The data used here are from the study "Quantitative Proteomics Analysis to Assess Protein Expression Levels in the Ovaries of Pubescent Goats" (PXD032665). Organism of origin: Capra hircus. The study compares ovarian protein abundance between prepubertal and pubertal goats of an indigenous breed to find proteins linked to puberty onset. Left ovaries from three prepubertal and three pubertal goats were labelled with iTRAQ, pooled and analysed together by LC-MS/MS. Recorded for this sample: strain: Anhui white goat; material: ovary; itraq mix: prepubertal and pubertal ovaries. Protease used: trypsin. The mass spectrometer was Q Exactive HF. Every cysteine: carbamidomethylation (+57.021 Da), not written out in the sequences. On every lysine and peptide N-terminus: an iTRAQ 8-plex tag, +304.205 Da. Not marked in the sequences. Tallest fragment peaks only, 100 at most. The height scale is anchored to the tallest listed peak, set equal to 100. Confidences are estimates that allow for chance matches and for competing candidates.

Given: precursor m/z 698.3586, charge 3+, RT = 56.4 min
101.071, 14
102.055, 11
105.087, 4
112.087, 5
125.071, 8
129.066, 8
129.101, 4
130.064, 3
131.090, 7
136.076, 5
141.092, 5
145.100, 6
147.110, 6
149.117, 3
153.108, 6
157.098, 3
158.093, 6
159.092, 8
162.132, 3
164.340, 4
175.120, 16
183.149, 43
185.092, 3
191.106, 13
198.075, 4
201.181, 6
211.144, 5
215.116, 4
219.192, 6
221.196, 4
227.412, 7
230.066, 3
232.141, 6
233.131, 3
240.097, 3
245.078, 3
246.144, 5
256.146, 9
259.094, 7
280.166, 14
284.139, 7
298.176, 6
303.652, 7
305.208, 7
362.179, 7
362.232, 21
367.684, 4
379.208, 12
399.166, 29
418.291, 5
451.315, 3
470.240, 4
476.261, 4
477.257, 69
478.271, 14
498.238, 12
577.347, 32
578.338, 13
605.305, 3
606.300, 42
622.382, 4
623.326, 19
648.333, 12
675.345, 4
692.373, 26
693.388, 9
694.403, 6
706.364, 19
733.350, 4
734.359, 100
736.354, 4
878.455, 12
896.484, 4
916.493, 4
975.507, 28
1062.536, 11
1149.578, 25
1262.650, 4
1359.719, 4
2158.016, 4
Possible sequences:
#1 GDEQPISSPWDVVFGR (99%)
Modified residues: only the fixed ones
Precursor error: +0.4 ppm
Bond coverage: 15 of 15
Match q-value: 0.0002
Taxon: Capra hircus
Precursor neutral mass: 2092.054 Da
Stretches of unproven order: none
Fragment ions: [(175.120, "y1"), (232.141, "y2"), (379.208, "y3"), (478.271, "y4"), (577.347, "y5"), (692.373, "y6"), (878.455, "y7"), (975.507, "y8"), (1062.536, "y9"), (1149.578, "y10"), (1262.650, "y11"), (1359.719, "y12"), (362.232, "b1"), (477.257, "b2"), (606.300, "b3"), (734.359, "b4"), (158.093, "y1-NH3"), (215.116, "y2-NH3"), (362.179, "y3-NH3"), (675.345, "y6-NH3"), (623.326, "y11-NH3++"), (706.364, "a4"), (157.098, "int SP-CO"), (183.149, "int PI-CO"), (185.092, "int SP"), (211.144, "int PI"), (245.078, "int DE"), (256.146, "int PW-CO"), (280.166, "int PIS-H2O"), (284.139, "int PW"), (298.176, "int PIS"), (399.166, "int PWD"), (498.238, "int PWDV"), (101.071, "immonium Q"), (102.055, "immonium E"), (112.087, "immonium R-NH3"), (159.092, "immonium W")]